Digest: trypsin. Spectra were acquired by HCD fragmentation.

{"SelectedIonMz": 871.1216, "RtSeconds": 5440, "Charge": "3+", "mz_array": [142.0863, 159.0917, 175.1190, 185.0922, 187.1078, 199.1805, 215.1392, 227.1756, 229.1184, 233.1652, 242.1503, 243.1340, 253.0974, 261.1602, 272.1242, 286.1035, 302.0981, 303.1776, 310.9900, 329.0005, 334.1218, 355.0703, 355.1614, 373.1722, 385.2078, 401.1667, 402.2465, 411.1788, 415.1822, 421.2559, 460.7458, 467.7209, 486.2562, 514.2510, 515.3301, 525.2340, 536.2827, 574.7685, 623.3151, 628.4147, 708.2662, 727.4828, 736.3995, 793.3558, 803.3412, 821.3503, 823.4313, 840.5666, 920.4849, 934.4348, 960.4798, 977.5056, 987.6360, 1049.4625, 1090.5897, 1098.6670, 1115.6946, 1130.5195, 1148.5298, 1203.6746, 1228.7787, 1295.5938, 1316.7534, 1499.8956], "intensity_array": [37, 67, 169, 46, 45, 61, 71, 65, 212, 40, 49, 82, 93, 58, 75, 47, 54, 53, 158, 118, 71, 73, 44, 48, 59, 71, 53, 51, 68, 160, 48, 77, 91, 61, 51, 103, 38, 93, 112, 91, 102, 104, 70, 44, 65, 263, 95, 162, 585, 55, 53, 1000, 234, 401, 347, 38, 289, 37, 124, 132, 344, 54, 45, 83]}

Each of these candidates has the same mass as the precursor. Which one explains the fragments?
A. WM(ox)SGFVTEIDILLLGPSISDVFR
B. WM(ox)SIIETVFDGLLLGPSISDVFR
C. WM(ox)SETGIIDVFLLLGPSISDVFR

Answer: C

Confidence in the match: very high
What each peak is: imm W 159.0917; y1 175.1190; int. PS 185.0922; int. II-CO 199.1805; int. II 227.1756; int. ID 229.1184; int. FL-CO 233.1652; int. FL 261.1602; b2 334.1218; int. PSIS 385.2078; y3 421.2559; y8^2 460.7458; y4 536.2827; y5 623.3151; b6 708.2662; y6 736.3995; a7 793.3558; b7-H2O 803.3412; b7 821.3503; y7 823.4313; y8 920.4849; b8 934.4348; y9-NH3 960.4798; y9 977.5056; b9 1049.4625; y10 1090.5897; b10-H2O 1130.5195; b10 1148.5298; y11 1203.6746; b11 1295.5938; y12 1316.7534